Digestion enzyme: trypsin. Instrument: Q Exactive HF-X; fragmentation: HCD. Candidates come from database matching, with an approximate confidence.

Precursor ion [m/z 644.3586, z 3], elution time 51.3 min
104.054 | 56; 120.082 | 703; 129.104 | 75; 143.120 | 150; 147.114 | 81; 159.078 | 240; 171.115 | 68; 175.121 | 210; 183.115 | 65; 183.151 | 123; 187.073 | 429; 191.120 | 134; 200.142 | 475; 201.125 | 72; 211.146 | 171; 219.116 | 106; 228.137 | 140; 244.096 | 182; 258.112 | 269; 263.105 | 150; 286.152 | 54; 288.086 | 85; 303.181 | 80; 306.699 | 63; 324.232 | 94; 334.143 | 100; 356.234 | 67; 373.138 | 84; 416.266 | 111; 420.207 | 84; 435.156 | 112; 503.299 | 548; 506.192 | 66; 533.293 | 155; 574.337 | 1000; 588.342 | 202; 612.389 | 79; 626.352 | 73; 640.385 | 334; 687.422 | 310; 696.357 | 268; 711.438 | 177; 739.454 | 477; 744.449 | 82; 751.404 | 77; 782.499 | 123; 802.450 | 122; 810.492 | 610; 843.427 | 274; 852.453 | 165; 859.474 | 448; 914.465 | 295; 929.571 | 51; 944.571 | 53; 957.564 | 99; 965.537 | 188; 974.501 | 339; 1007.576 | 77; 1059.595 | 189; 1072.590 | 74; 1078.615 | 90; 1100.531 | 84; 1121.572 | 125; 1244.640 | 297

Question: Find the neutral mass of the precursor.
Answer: 1930.054 Da [(m/z − 1.00728) × 3].

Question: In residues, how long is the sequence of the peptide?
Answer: Residue count: 18.

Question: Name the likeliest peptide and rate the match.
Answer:
  VIRDGVVAFDGDIASLQR (prob. 0.99)

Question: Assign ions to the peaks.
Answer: 574.34 is y5, 120.08 is imm(F), 810.49 is b8, 503.30 is y4, 739.45 is b7, 859.47 is y8, 974.50 is y9, 640.39 is b6, 687.42 is y6, 1244.64 is b12, 159.08 is internal-AS, 175.12 is y1, 143.12 is internal-VA-CO, 263.11 is internal-FD, 191.12 is internal-AF-CO, 1121.57 is y10, 782.50 is a8, 802.45 is y7, 435.16 is internal-FDGD, 416.27 is y3, 219.12 is internal-AF, 334.14 is internal-AFD, 957.56 is b9, 288.09 is internal-DGD, 303.18 is y2, 612.39 is a6, 1072.59 is b10, 201.13 is internal-SL, 171.12 is internal-VA, 183.12 is internal-SL-H2O, 286.15 is y2-NH3, 929.57 is a9
Probable co-eluting peptide: DAGEAFYLNMR (2+), giving 187.07 is b2, 244.10 is b3, 373.14 is b4, 420.21 is y3, 533.29 is y4, 696.36 is y5, 843.43 is y6, 914.47 is y7, 1100.53 is y9